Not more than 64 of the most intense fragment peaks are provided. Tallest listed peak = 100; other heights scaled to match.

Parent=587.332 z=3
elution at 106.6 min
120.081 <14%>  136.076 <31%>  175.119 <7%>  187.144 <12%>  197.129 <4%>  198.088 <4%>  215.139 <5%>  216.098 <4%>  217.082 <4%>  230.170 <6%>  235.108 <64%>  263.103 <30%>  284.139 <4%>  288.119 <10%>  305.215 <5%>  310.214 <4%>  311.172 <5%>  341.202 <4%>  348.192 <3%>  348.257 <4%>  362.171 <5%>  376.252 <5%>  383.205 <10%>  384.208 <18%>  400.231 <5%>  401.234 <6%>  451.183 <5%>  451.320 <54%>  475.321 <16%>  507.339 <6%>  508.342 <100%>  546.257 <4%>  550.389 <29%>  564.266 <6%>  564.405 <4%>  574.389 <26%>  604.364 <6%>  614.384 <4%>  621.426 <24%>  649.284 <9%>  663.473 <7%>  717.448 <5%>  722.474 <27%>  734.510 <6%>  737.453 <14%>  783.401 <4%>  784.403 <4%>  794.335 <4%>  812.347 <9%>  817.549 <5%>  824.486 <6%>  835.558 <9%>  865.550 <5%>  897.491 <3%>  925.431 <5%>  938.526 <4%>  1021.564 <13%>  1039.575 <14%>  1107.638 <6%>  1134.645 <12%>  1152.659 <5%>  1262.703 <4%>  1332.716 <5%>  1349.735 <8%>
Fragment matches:
m/z 120.08: Imm-F
m/z 136.08: Imm-Y
m/z 187.14: int. LT-CO
m/z 197.13: int. LT-H2O
m/z 215.14: int. LT
m/z 217.08: int. SE
m/z 235.11: a2+
m/z 263.10: b2+
m/z 288.12: int. SEA
m/z 305.22: whole tag
m/z 348.19: int. AYL
m/z 362.17: b3+
m/z 451.18: int. SEAY
m/z 451.32: y1+
m/z 508.34: y2+
m/z 621.43: y3+
m/z 649.28: b6+
m/z 722.47: y4+
m/z 794.34: b7-H2O+
m/z 812.35: b7+
m/z 817.55: y5-H2O+
m/z 835.56: y5+
m/z 925.43: b8+
Potential peptides:
1. DFVSEAYLLTLGK[+304.2071] (50%)
2. DFVSEAYLITLGK[+304.2071] (50%)
These differ only by I and L, which have the same mass.
Precursor neutral mass: 1758.974 Da

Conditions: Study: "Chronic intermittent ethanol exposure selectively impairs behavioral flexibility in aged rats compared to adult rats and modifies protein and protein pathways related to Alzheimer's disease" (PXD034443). The sample was prepared from Rattus norvegicus. The sample: material: hippocampus; time: young adult (8 weeks old at start); tmt mix: ethanol gavage and water gavage rats; fraction: 3. The proteins had been digested by trypsin. The instrument in this experiment was Q Exactive HF.